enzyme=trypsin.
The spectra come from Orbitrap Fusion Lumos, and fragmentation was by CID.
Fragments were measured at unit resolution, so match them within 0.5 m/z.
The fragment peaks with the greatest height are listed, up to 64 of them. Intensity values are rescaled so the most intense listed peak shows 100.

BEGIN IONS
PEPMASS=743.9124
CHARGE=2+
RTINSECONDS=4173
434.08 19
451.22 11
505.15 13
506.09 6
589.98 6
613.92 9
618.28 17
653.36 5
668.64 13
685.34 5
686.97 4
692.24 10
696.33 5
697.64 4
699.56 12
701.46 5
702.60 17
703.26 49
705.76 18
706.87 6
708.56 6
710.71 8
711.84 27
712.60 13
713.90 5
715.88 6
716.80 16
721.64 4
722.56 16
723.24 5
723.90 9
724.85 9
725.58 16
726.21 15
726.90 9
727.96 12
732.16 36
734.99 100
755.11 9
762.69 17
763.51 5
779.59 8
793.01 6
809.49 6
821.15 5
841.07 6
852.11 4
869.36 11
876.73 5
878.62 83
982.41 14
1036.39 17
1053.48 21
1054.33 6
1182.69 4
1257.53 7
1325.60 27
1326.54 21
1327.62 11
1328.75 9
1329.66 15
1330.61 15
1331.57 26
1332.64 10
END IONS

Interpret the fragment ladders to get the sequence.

Neutral mass 1485.810 Da (precursor m/z 743.9124, 2+).

y ladder (C-terminus first), start = water + proton (19.018):
y1 451.22: +432.20 = K(+304.21)
y? 869.36: +418.14 = an open gap
y? 982.41: +113.05 = L/I
y? 1053.48: +71.07 = A
Gap from the last y ion to MH+: 433.34 = E with the terminal +304.21

b ladder from the N-terminus, baseline proton = 1.007:
b1 434.08: +433.07 = E with the terminal +304.21
b2 505.15: +71.07 = A
b3 618.28: +113.13 = L/I
b4 732.16: +113.88 = N
b? 1036.39: +304.23 = an open gap
What remains between the final b ion and the whole peptide (MH+, less water)? 432.42 = K(+304.21)

That gives (+304.21)-EALN[304.23 Da]K(+304.21); these steps do not settle the rest. I and L are not distinguished.

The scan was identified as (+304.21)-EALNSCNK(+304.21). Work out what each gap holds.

304.23 Da is SCN, whose residues add up to 304.084.
Peptide mass: 1485.811 Da (calculated).

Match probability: 95%
Annotated peaks: b1 at 434.08, y1 at 451.22, b2 at 505.15, b2 iso1 at 506.09, b3 at 618.28, b4 at 732.16, p-H2O^2 at 734.99, y5 at 869.36, y6 at 982.41, b7 at 1036.39, y7 at 1053.48, y7 iso1 at 1054.33